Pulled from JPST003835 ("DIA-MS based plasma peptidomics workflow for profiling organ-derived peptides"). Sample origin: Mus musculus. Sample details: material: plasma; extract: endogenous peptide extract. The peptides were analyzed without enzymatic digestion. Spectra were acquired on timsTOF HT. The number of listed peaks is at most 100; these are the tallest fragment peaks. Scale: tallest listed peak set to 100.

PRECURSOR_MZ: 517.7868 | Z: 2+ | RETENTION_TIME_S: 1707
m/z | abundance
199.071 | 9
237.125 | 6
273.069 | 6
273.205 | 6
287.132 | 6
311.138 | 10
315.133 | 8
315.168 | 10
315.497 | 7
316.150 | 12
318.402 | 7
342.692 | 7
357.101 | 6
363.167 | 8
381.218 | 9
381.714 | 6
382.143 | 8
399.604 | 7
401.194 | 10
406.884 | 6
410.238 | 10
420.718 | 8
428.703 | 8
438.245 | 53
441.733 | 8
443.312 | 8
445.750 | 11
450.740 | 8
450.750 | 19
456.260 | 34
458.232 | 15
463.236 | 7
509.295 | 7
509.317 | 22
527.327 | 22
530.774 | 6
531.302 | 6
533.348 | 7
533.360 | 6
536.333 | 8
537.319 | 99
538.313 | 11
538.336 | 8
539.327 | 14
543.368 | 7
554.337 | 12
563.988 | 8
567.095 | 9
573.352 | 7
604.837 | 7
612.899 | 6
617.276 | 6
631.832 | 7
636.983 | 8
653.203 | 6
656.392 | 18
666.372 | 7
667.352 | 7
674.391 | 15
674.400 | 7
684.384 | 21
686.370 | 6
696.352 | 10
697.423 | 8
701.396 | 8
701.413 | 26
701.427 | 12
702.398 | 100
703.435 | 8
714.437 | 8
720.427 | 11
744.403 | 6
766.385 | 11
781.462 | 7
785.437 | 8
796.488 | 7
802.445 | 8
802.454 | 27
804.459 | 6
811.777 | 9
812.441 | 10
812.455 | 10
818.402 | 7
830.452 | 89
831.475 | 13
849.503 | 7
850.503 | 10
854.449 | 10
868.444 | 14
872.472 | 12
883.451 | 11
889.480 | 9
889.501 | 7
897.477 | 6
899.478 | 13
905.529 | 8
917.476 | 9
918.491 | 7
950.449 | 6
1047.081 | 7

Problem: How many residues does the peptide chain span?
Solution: Peptide length = 9 residues.

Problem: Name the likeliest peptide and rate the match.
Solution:
1. EGLRVFQSV	0.99

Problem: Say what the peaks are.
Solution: b(6) (702.398), b(5)-H2O (537.319), b(7) (830.452), b(4)-H2O (438.245), b(4) (456.260), b(6)-H2O (684.384), b(8)-H2O (899.478), y(7)-NH3 (831.475), y(3)-NH3 (316.150), b(7)-H2O (812.441), y(3)-H2O (315.168), b(8) (917.476), internal FQS (363.167), b(8)-NH3++ (450.740), y(8) (905.529), a(8) (889.501), b(6)-H2O++ (342.692), a(6) (674.400)

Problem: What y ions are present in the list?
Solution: y8.

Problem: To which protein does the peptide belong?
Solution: Ras GTPase-activating protein 3 (Rasa3, Q60790), residues 6 to 14.